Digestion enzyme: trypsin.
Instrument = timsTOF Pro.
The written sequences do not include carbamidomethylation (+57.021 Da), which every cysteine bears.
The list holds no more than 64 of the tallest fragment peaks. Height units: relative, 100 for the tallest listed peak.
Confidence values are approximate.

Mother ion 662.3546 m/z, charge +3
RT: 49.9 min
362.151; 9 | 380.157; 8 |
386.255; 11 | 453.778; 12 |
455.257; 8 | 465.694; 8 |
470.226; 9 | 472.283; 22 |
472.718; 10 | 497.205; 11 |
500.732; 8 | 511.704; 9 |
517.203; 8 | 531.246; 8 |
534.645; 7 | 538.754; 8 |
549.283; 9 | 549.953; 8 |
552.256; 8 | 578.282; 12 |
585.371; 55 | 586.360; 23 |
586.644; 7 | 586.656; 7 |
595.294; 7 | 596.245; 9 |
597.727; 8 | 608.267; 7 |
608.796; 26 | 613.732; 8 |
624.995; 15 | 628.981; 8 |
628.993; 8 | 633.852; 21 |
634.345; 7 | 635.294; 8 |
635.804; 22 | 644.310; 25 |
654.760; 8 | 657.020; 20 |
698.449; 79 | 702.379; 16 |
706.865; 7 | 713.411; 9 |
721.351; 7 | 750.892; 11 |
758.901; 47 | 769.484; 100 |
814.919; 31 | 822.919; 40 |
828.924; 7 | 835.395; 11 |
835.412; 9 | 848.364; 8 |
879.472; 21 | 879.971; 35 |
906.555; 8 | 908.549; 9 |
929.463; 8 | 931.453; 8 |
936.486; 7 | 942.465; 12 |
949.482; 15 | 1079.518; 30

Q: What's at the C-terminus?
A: Arginine, i.e. R.

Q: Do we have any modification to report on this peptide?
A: Modifications to report: none.

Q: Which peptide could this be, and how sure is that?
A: LNIQNHDIMHAIISPLR - 99%

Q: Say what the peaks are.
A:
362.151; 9 ? | 380.157; 8 ? |
386.255; 11 ? | 453.778; 12 y8^2 |
455.257; 8 y4-NH3 | 465.694; 8 ? |
470.226; 9 ? | 472.283; 22 y4 |
472.718; 10 ? | 497.205; 11 ? |
500.732; 8 ? | 511.704; 9 ? |
517.203; 8 ? | 531.246; 8 ? |
534.645; 7 ? | 538.754; 8 ? |
549.283; 9 ? | 549.953; 8 ? |
552.256; 8 ? | 578.282; 12 ? |
585.371; 55 y5 | 586.360; 23 ? |
586.644; 7 ? | 586.656; 7 ? |
595.294; 7 ? | 596.245; 9 ? |
597.727; 8 ? | 608.267; 7 ? |
608.796; 26 b10^2 | 613.732; 8 ? |
624.995; 15 ? | 628.981; 8 ? |
628.993; 8 ? | 633.852; 21 ? |
634.345; 7 ? | 635.294; 8 b11-H2O^2 |
635.804; 22 b11-NH3^2 | 644.310; 25 b11^2 |
654.760; 8 ? | 657.020; 20 ? |
698.449; 79 y6 | 702.379; 16 b6-H2O |
706.865; 7 ? | 713.411; 9 ? |
721.351; 7 ? | 750.892; 11 ? |
758.901; 47 y13^2 | 769.484; 100 y7 |
814.919; 31 ? | 822.919; 40 y14^2 |
828.924; 7 ? | 835.395; 11 ? |
835.412; 9 b7 | 848.364; 8 ? |
879.472; 21 y15^2 | 879.971; 35 y15^2 13C |
906.555; 8 y8 | 908.549; 9 ? |
929.463; 8 ? | 931.453; 8 b8-NH3 |
936.486; 7 y16^2 | 942.465; 12 ? |
949.482; 15 ? | 1079.518; 30 b9

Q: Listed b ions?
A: b7, b9, b10 and b11.

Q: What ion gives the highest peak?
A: The ion at m/z 769.484 is y7, corresponding to the last 7 residues (AIISPLR), charge 1+.

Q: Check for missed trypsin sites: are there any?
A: Zero.

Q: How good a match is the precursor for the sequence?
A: The mass error is -12.9 ppm, as the calculated m/z is 662.3632.